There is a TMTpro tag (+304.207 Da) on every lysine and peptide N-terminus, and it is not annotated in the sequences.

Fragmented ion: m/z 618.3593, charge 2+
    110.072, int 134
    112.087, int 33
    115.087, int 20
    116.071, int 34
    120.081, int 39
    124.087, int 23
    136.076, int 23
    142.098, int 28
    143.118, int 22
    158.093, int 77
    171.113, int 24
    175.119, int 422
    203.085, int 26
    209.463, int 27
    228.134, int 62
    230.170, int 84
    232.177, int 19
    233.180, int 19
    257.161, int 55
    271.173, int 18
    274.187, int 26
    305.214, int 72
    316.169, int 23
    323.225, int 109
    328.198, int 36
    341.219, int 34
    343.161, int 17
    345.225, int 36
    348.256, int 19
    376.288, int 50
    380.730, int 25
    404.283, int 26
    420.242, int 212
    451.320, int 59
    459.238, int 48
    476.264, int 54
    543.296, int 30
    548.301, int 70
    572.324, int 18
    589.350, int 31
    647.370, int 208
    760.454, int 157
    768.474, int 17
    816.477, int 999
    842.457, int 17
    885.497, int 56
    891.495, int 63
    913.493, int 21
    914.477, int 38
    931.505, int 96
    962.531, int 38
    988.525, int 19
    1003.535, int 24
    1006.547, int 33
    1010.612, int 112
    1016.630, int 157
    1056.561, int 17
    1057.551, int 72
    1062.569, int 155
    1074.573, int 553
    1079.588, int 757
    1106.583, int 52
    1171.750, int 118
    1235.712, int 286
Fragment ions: 816.477: y8+, 175.119: y1+, 1235.712: parent+, 420.242: b1+, 647.370: b4+, 760.454: b5+, 158.093: y1-NH3+, 305.214: whole tag, 548.301: b3+, 891.495: b6+, 228.134: int. GAV, 257.161: y2-NH3+, 476.264: y4+, 459.238: y4-NH3+, 962.531: b7+, 345.225: y3+, 328.198: y3-NH3+, 341.219: int. GAVI, 112.087: immonium R-NH3, 589.350: y5+, 203.085: int. MA, 274.187: y2+, 171.113: int. AV, 316.169: int. IMA, 143.118: int. AV-CO, 572.324: y5-NH3+
Call: N[Deamidated]GAVIMAVR 99%
Formula: C47[13C]7H95N13[15N]2O15S | Theoretical neutral mass: 1234.7028 Da | Precursor mass error: +1.0 ppm | Bonds covered: 7 of 8 | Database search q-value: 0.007 | From protein: Peroxiredoxin-like 2A (PRXL2A, Q9BRX8) | Organism: Homo sapiens | Neutral mass: 1234.704 Da

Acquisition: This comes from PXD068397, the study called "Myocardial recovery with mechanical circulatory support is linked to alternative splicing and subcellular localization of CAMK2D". The sample was obtained from Homo sapiens. Cleavage enzyme: trypsin. Instrument used: Q Exactive HF-X. The software merged each recognised isotope cluster into one peak at charge 1.